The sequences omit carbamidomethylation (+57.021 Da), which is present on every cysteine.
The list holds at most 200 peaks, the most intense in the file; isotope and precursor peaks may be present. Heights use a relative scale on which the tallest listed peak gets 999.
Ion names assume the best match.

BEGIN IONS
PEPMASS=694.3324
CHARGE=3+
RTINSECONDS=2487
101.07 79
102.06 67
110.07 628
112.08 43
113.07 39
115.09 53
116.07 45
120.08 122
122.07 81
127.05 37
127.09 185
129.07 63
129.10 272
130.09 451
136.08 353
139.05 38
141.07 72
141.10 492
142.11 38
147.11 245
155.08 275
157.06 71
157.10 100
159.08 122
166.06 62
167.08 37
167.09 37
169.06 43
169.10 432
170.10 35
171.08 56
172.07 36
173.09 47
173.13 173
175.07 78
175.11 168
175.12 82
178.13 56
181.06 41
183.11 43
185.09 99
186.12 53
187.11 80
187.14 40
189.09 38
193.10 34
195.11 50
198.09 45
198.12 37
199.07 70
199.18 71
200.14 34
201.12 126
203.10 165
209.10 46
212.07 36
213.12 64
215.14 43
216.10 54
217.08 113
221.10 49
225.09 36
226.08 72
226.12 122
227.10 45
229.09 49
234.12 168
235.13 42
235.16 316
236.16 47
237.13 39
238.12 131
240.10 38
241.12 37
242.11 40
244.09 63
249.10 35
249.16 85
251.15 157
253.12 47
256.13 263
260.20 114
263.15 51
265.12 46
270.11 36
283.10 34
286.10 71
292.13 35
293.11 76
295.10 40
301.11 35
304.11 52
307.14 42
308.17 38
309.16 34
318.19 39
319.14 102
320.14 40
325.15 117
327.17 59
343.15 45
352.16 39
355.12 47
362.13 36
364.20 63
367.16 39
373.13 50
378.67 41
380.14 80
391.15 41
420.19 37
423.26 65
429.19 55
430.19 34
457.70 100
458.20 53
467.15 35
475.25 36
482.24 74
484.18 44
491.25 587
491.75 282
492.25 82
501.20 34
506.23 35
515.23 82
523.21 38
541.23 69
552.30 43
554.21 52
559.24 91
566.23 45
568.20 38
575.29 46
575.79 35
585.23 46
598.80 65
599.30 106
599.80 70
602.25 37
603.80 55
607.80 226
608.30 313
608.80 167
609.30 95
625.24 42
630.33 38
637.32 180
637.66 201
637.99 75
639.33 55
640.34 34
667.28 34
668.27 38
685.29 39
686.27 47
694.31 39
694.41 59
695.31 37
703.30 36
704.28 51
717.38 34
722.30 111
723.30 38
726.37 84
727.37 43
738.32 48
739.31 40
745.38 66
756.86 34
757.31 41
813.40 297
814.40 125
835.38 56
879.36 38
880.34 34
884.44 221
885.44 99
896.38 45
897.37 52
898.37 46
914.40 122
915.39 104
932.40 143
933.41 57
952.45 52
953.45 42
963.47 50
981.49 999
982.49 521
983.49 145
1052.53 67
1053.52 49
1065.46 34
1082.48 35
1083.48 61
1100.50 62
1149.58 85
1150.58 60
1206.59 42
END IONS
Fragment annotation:
| m/z | ion |
|---|---|
| 147.11 | y1 +K |
| 260.20 | y2 +I |
| 423.26 | y3 +Y |
| 552.30 | y4 +E |
| 639.33 | y5 +S |
| 726.37 | y6 +S |
| 813.40 | y7 +S |
| 884.44 | y8 +A |
| 981.49 | y9 +P |
| 491.25 | y9++ |
| 1052.53 | y10 +A |
| 1149.58 | y11 +P |
| 575.29 | y11++ |
| 1206.59 | y12 +G |
| 603.80 | y12++ |
| 203.10 | b2 +TT |
| 602.25 | b6 |
| 703.30 | b7 +T |
| 932.40 | b10 +ATG |
| 1100.50 | b12 +PA |
| 129.10 | y1-H2O |
| 130.09 | y1-NH3 |
| 963.47 | y9-H2O |
| 482.24 | y9-H2O++ |
| 185.09 | b2-H2O |
| 242.11 | b3-H2O |
| 585.23 | b6-NH3 |
| 685.29 | b7-H2O |
| 686.27 | b7-NH3 |
| 757.31 | b8-NH3 |
| 914.40 | b10-H2O |
| 915.39 | b10-NH3 |
| 1082.48 | b12-H2O |
| 175.11 | a2 |
| 226.12 | int(GPA) |
| 238.12 | int(TGP-H2O) |
| 256.13 | int(TGP) |
| 286.10 | int(SSE-H2O) |
| 304.11 | int(SSE) |
| 327.17 | int(ATGP) |
| 362.13 | int(SEY-H2O) |
| 380.14 | int(SEY) |
| 391.15 | int(SSSE) |
| 430.19 | int(PASSS) |
| 559.24 | int(PASSSE) |
| 102.06 | imm(E) |
| 136.08 | imm(Y) |
| 491.75 | y9++ 13C |
| 492.25 | y9++ 13C2 |
| 575.79 | y11++ 13C |
| 640.34 | y5 13C |
| 727.37 | y6 13C |
| 814.40 | y7 13C |
| 885.44 | y8 13C |
| 933.41 | b10 13C |
| 982.49 | y9 13C |
| 983.49 | y9 13C2 |
| 1150.58 | y11 13C |
Call: TTGNNNTATGPAPASSSEYIK
ID confidence: 99%
Modified residues: none | Mass error: +2.2 ppm | Matched intensity: 42% | Bonds covered: 15 of 20 | Protein match: Small ubiquitin-related modifier (bma-smo-1, A0A1P6BLT8) | Organism: Brugia malayi | Measured neutral mass: 2079.975 Da

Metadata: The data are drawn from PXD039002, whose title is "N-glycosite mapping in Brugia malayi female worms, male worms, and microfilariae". The material is from Brugia malayi. The sample: material: microfilariae; time: microfilariae; treatment: PNGase F deglycosylation in 18O water; extract: total tryptic peptides (no enrichment). Proteolytic enzyme: trypsin. Recorded with HCD fragmentation (instrument: Q Exactive).